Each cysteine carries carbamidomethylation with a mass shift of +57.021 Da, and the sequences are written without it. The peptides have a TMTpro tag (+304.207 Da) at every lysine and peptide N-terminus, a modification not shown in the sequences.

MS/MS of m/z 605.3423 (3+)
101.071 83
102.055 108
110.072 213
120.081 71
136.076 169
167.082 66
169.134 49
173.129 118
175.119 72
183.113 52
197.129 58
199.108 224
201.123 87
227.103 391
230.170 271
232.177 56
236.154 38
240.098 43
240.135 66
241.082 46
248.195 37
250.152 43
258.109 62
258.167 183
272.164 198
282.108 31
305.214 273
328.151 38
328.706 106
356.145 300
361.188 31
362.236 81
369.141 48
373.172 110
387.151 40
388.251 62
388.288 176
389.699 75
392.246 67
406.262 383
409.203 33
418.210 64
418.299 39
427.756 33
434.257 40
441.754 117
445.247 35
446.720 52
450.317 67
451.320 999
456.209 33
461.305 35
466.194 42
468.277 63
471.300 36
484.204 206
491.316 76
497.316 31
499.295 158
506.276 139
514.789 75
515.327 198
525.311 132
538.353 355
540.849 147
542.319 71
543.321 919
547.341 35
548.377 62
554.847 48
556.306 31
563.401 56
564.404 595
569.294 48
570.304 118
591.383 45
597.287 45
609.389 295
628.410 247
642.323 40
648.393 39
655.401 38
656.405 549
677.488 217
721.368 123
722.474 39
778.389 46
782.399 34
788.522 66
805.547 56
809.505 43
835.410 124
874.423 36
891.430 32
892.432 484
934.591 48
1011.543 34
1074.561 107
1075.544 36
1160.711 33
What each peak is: tag ion (305.214), VDDG internal (387.151), b1 (392.246), y1 (451.320), b2 (491.316), y2 (538.353), y3-H2O (591.383), y3 (609.389), b4 (721.368), y4 (722.474), b5 (778.389), y5 (809.505), b6 (835.410), b7-H2O (874.423), b7 (892.432)
ID: SVDDGGGLSLASK - 99%
PTMs: only the fixed ones | Formula: C65[13C]14H134N16[15N]4O27 | Precursor error: -1.5 ppm | Bonds covered: 11 of 12 | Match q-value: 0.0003 | Measured neutral mass: 1813.005 Da | Order not fixed by the main ion series: none
Probable co-eluting peptide: THLPEEQLLK (3+, m/z 606.03): b2 (543.321), y2 (564.404), b3 (656.405), y3 (677.488), y4 (805.547), y5 (934.591), b6 (1011.543)

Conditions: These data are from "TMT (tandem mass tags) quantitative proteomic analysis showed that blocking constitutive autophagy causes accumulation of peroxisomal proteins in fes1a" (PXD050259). The sample analysed here came from Arabidopsis thaliana. Nine-day-old seedlings were lysed in SDT buffer, digested with trypsin by FASP, and 100 µg peptides per sample were TMT-labelled. The pooled peptides were fractionated and analysed by LC-MS/MS on a Q Exactive HF. Conditions of this sample: material: seedlings; medium: MS solid medium. The digest was prepared with trypsin. The fragmentation method was HCD, and the measurements were made on Q Exactive HF.